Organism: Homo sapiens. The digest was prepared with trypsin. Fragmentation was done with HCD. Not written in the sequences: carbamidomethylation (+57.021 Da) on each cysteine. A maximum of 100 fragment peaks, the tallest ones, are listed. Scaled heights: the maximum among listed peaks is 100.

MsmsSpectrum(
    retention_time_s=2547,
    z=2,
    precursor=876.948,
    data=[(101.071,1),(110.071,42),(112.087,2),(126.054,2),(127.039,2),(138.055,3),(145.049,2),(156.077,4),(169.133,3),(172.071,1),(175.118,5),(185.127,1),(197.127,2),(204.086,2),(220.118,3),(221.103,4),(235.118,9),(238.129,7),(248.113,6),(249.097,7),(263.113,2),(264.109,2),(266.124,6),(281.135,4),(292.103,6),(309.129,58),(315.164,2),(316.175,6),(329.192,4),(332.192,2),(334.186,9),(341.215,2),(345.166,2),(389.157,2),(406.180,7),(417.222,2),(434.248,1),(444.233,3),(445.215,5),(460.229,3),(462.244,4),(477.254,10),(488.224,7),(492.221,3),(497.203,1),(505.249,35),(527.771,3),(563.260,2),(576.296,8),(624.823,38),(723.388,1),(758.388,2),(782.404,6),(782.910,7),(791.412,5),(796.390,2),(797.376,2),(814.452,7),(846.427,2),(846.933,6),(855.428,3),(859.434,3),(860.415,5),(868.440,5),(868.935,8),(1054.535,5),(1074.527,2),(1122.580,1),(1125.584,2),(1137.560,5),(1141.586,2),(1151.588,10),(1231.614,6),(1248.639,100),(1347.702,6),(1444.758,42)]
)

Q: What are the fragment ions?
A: 175.118 is y1, 758.388 is y6, 1054.535 is y9, 527.771 is y9++, 1151.588 is y10, 576.296 is y10++, 1248.639 is y11, 624.823 is y11++, 1347.702 is y12, 1444.758 is y13, 791.412 is y14++, 172.071 is b1, 309.129 is b2, 406.180 is b3, 505.249 is b4, 1231.614 is y11-NH3, 292.103 is b2-NH3, 389.157 is b3-NH3, 488.224 is b4-NH3, 281.135 is a2, 477.254 is a4, 169.133 is internal PV-CO, 197.127 is internal PV, 235.118 is internal HP, 334.186 is internal HPV, 101.071 is immonium Q, 110.071 is immonium H, 112.087 is immonium R-NH3

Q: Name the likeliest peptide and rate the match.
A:
* (carb)-QHPVPPPAQNQNQVR (0.99)

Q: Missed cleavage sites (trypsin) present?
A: No site was missed.